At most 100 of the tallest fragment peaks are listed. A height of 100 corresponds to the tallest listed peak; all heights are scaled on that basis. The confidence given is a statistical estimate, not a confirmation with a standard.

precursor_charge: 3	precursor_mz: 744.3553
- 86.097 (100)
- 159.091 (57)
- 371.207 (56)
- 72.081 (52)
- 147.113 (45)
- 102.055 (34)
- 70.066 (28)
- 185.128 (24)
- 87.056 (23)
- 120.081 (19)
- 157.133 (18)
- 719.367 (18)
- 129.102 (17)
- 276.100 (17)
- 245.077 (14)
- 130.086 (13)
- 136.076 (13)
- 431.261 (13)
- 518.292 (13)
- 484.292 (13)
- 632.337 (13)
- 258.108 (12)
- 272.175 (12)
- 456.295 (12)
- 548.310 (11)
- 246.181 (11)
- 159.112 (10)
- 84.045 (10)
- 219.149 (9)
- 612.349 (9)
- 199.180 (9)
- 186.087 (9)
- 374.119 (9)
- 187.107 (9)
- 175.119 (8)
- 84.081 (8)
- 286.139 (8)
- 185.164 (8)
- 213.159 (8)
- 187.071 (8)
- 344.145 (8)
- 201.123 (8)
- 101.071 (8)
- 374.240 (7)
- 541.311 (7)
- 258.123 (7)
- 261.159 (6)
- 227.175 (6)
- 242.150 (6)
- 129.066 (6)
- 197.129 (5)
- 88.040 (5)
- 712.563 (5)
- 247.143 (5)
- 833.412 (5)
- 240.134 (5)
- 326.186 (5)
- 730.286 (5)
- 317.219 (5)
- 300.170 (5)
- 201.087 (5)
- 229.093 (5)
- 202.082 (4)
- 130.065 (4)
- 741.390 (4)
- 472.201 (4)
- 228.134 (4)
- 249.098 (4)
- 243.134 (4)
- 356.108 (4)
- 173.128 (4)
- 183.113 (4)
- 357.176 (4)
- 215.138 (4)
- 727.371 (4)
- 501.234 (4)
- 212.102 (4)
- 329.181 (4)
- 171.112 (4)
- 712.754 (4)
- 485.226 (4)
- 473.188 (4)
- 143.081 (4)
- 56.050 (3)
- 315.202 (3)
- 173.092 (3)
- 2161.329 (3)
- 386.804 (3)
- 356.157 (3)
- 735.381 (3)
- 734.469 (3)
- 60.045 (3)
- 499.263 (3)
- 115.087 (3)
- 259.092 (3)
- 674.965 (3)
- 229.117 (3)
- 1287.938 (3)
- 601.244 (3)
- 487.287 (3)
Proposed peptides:
1. LAWLGAEVDEEANNSNSGGAVK - 99%
Modified residues: none; Theoretical neutral mass: 2230.0502 Da; Mass error: -2.7 ppm; Share of listed intensity explained: 72%; Bond coverage: 15 of 21; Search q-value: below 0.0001; From protein: Probable acetate kinase (CNAG_06432, J9W3A6); Taxon: Cryptococcus neoformans; Precursor neutral mass: 2230.044 Da; Residues the ladder does not order: L1-A2, V8-N13
Ion assignments: S immonium (60.045), V immonium (72.081), E-H2O immonium (84.045), K-NH3 immonium (84.081), L/I immonium (86.097), N immonium (87.056), D immonium (88.040), internal-GA-CO (101.071), E immonium (102.055), internal-GA (129.066), y1-H2O (129.102), y1-NH3 (130.086), y1 (147.113), a2 (157.133), W immonium (159.091), y3++ (159.112), internal-LG (171.112), internal-AE-CO (173.092), b2 (185.128), internal-AN (186.087), internal-AE (201.087), internal-EV-CO (201.123), internal-NS (202.082), internal-GAV (228.134), internal-NN (229.093), internal-EV (229.117), internal-LGA (242.150), internal-DE (245.077), y2 (246.181), internal-GAE (258.108), internal-AW (258.123), internal-EE (259.092), internal-WL-CO (272.175), internal-WL (300.170), y3 (317.219), internal-EVD (344.145), internal-DEE-H2O (356.108), internal-GAEV (357.176), b3 (371.207), internal-DEE (374.119), y4 (374.240), y5 (431.261), a4 (456.295), internal-EVDE (473.188), b4 (484.292), y11-NH3++ (501.234), y6 (518.292), b5 (541.311), b6 (612.349), y7 (632.337), y8 (719.367), b7 (741.390), y9 (833.412)

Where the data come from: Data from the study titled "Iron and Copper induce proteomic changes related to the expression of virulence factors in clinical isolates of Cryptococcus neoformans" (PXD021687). This one is from Cryptococcus neoformans VNI. Experimental condition: strain: clinical isolate 2807 (VNI); material: cytoplasmic protein extract of yeast cells; medium: minimal medium. The digest was prepared with trypsin. The peptides were measured on Q Exactive HF.